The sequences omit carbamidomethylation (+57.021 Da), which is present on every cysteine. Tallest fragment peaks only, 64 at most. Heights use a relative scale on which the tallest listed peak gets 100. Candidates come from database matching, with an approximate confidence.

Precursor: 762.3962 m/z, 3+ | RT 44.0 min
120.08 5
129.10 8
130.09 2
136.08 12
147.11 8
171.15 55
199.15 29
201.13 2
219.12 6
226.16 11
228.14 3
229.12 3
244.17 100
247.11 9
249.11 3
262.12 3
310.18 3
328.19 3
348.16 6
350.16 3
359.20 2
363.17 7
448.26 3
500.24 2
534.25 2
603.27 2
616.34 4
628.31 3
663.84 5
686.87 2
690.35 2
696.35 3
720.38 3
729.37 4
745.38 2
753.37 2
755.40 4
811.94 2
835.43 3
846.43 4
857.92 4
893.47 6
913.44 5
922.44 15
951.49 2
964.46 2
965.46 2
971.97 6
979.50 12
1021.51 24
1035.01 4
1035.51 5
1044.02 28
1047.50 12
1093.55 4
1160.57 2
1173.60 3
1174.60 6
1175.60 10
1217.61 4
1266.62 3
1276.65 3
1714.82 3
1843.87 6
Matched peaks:
147.11 y1 +K
244.17 y2 +P
359.20 y3 +D
616.34 y6 +GSI
745.38 y7 +E
846.43 y8 +T
686.87 y13^2
755.40 y14^2 +H
811.94 y15^2 +I
893.47 y16^2 +Y
979.50 y18^2 +GD
1044.02 y19^2 +E
696.35 y19^3
1093.55 y20^2 +V
729.37 y20^3
199.15 b2 +VV
328.19 b3 +E
500.24 b5 +GD
628.31 b11^2
663.84 b12^2 +A
720.38 b13^2 +L
835.43 b15^2 +TE
1021.51 b19^2
129.10 y1-H2O
130.09 y1-NH3
226.16 y2-H2O
1035.01 y19-H2O^2
1035.51 y19-NH3^2
310.18 b3-H2O
171.15 a2
201.13 internal SI
229.12 internal VE
136.08 immonium Y
Matches:
  VVEGDYIHRGEALTEGSIDPK (firm)
Modifications: none; Calculated mass: 2284.1335 Da; Matched intensity: 71%; Source protein: DNA-directed RNA polymerase subunit beta' (rpoC, A0AAW9JXY1); Location: 1020-1040; Taxon: Carnobacterium maltaromaticum; Measured neutral mass: 2284.167 Da; Order taken from the database: G4-D5, R9-E11, G16-I18

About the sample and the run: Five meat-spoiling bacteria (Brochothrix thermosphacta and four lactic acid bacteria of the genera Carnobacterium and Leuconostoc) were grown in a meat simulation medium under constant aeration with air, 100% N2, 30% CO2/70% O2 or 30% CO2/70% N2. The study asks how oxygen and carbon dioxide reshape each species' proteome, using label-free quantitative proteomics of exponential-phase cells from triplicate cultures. Sample details: material: bacterial cells; medium: meat simulation medium; time: exponential growth phase. enzyme=trypsin. Acquisition: HCD on Q Exactive HF-X.